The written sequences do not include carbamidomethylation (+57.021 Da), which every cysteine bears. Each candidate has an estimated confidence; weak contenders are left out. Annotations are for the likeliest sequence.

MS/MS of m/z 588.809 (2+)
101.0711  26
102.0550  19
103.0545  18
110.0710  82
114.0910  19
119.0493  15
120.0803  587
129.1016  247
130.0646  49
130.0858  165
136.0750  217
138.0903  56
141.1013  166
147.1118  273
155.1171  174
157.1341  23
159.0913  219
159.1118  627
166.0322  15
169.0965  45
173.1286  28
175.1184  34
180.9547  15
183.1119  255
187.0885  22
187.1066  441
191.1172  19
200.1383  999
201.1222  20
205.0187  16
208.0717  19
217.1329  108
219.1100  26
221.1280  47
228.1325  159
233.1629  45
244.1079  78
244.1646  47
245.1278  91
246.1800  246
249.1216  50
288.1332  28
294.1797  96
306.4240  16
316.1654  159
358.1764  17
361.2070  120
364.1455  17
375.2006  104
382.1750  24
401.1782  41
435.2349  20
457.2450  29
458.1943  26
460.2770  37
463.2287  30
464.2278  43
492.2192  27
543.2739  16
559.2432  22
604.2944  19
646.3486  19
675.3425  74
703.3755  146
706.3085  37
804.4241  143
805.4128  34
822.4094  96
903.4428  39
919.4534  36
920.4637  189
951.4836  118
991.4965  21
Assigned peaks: 147.1118 y(1) +K, 294.1797 y(2) +F, 457.2450 y(3) +Y, 675.3425 y(5) +AF, 822.4094 y(6) +F, 919.4534 y(7) +P, 187.1066 b(2) +SV, 129.1016 y(1)-H2O, 130.0858 y(1)-NH3, 169.0965 b(2)-H2O, 159.1118 a(2), 316.1654 int. APF, 382.1750 int. AFY, 463.2287 int. PFAF, 120.0803 F immonium, 136.0750 Y immonium
Candidates, best first:
- SVAPFAFYFK: secure, 99%
Mods: none; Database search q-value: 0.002; Observed mass: 1175.603 Da

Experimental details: Peptides were generated by digestion with trypsin. The measurements were made on Q Exactive. These are deconvoluted peaks, so an ion of higher charge, the precursor included, can appear at its 1+ m/z.